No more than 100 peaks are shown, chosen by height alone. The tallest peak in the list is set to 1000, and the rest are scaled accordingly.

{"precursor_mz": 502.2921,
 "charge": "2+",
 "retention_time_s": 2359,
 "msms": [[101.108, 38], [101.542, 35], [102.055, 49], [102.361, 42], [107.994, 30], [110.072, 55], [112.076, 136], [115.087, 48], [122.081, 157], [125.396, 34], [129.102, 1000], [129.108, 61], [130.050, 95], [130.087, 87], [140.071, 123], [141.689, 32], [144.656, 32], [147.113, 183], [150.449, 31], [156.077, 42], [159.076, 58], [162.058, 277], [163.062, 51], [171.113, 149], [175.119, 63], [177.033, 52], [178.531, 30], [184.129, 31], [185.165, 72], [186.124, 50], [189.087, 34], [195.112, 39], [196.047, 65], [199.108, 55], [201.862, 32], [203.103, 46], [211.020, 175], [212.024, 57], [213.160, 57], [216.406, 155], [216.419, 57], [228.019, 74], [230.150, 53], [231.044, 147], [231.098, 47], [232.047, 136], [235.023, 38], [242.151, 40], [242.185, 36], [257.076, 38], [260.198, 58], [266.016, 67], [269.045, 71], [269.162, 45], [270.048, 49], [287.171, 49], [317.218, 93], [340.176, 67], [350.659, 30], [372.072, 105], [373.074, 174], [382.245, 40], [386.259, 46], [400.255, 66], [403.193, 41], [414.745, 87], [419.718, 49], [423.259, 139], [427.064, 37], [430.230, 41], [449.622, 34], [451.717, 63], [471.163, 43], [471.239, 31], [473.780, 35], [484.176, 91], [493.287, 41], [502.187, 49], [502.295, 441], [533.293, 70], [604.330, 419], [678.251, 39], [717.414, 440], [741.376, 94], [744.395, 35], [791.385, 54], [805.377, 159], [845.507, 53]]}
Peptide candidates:
1. GTKIASEGLK	0.99
PTMs: none
Monoisotopic mass: 1002.5710 Da
Precursor error: -1.3 ppm
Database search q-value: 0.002
Precursor neutral mass: 1002.570 Da
Cleavage: one end was not made by the enzyme
Peak assignments: 101.108 (Imm-K); 102.055 (Imm-E); 129.102 (y1-H2O+); 130.087 (y1-NH3+); 147.113 (y1+); 159.076 (b2+); 242.185 (y2-H2O+); 260.198 (y2+); 269.162 (b3-H2O+); 287.171 (b3+); 317.218 (y3+); 382.245 (b4-H2O+); 400.255 (b4+); 414.745 (y8-NH3++); 423.259 (y8++); 473.780 (y9++); 493.287 (precursor-H2O++); 502.295 (precursor++); 533.293 (y5+); 604.330 (y6+); 717.414 (y7+); 744.395 (b8+); 845.507 (y8+)

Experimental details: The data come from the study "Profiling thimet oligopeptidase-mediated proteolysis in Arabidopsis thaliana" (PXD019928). The sample was obtained from Arabidopsis thaliana. The sample: strain: Col-0; material: leaf (rosette); time: 6 weeks; extract: TCA/acetone extract, SCX peptide enrichment. The proteins underwent trypsin digestion. Acquired on Q Exactive HF-X.